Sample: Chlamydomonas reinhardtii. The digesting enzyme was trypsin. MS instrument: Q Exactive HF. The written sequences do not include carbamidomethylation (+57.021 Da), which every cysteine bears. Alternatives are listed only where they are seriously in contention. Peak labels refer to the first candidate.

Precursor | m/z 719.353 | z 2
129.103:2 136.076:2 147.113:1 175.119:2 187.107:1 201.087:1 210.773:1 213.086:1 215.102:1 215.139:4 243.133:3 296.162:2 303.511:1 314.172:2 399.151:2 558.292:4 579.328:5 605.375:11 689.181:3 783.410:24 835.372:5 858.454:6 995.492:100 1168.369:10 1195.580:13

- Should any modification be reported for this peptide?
  No.

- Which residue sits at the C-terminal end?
  R = arginine.

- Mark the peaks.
  995.492 = y9; 783.410 = y7; 1195.580 = y11; 579.328 = y5; 215.139 = a2; 243.133 = b2; 175.119 = y1; 314.172 = b3; 399.151 = internal EPDG; 296.162 = b3-H2O; 136.076 = immonium Y; 213.086 = internal PD; 201.087 = internal AE

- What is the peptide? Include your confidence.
  ELAEPDGFVAAYR (prob. 0.99)

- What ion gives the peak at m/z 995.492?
  m/z 995.492 is due to y9, that is, the last 9 residues (PDGFVAAYR), charge 1+.

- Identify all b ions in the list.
  b2 and b3.

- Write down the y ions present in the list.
  y1, y5, y7, y9 and y11.

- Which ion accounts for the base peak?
  mz=995.492; ion=y9; description=the last 9 residues (PDGFVAAYR), charge 1+